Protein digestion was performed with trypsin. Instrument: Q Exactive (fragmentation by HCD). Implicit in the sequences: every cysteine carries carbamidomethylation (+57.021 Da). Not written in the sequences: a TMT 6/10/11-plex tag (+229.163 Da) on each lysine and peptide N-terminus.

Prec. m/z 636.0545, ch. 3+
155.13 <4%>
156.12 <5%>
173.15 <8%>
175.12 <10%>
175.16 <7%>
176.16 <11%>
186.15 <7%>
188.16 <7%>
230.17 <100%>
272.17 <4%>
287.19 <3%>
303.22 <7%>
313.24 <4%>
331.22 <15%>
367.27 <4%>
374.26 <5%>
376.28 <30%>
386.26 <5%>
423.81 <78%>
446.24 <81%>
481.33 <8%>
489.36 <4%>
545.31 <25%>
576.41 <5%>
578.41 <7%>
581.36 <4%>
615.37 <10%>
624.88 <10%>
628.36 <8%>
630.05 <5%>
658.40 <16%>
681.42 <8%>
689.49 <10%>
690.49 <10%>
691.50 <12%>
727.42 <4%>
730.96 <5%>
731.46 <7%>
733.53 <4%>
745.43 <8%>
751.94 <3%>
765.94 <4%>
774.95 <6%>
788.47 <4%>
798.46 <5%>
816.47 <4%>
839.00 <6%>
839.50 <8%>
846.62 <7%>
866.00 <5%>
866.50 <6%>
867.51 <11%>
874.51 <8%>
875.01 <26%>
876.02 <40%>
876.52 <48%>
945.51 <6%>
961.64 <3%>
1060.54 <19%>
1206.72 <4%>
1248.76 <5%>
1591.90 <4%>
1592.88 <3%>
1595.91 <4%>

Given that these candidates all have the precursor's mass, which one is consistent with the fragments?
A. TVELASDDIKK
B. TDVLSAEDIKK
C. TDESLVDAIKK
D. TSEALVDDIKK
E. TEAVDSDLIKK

B, i.e. TDVLSAEDIKK. The b and y ions that match come to 12 for A, 22 for B, 11 for C, 12 for D and 9 for E.

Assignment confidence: 0.99
Annotation: 230.17 -> cleaved tag, 303.22 -> a1, 331.22 -> b1, 367.27 -> y2^2, 376.28 -> y1, 423.81 -> y3^2, 446.24 -> b2, 481.33 -> y4^2, 545.31 -> b3, 581.36 -> y6^2, 624.88 -> y7^2, 630.05 -> p-H2O^3, 658.40 -> b4, 681.42 -> y8^2, 727.42 -> b5-H2O, 730.96 -> y9^2, 731.46 -> y9^2 iso1, 733.53 -> y2, 745.43 -> b5, 765.94 -> b10^2, 788.47 -> y10^2, 798.46 -> b6-H2O, 816.47 -> b6, 846.62 -> y3, 945.51 -> b7, 961.64 -> y4, 1060.54 -> b8, 1248.76 -> y7